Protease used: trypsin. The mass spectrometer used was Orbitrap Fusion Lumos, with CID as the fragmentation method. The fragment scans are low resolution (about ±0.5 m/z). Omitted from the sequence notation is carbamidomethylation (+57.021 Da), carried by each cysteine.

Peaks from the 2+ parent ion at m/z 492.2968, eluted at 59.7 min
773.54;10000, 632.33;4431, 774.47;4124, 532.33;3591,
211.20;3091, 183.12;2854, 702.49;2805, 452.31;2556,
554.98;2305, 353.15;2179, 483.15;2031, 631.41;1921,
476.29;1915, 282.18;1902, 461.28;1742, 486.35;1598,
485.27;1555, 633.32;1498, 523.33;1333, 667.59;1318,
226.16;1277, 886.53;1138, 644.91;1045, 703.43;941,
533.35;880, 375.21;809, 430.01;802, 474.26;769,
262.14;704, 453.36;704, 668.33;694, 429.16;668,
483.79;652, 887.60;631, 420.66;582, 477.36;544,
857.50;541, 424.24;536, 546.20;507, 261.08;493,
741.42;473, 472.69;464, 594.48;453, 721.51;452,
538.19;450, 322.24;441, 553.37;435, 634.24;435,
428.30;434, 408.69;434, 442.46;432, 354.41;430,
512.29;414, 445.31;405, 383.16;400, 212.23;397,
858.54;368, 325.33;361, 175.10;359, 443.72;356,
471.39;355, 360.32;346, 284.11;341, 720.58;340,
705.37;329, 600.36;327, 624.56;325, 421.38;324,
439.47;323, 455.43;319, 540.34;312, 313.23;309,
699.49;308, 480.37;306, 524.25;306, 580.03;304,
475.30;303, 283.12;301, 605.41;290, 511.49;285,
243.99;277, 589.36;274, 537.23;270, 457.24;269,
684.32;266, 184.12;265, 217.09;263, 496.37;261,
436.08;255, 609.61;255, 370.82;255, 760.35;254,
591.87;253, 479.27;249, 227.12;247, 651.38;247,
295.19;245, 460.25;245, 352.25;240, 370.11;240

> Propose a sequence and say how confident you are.
1. PLAAVATVNK (prob. 99%)

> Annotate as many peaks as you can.
- 773.54: y8
- 774.47: y8 isotope
- 532.33: y5
- 211.20: b2
- 183.12: a2
- 702.49: y7
- 452.31: b5
- 353.15: b4
- 483.15: parent-H2O++
- 631.41: y6
- 282.18: b3
- 461.28: y4
- 523.33: b6
- 886.53: y9
- 703.43: y7 isotope
- 533.35: y5 isotope
- 453.36: b5 isotope
- 887.60: y9 isotope
- 261.08: y2
- 325.33: a4
- 360.32: y3
- 524.25: b6 isotope

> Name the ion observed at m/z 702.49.
m/z 702.49 is y7: the last 7 residues (AVATVNK), charge 1+.

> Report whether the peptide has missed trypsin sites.
The peptide contains none.

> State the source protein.
Succinate dehydrogenase (H641_00502, U1GJZ2), residues 228 to 237; the same sequence is also encoded elsewhere (other genes: 1).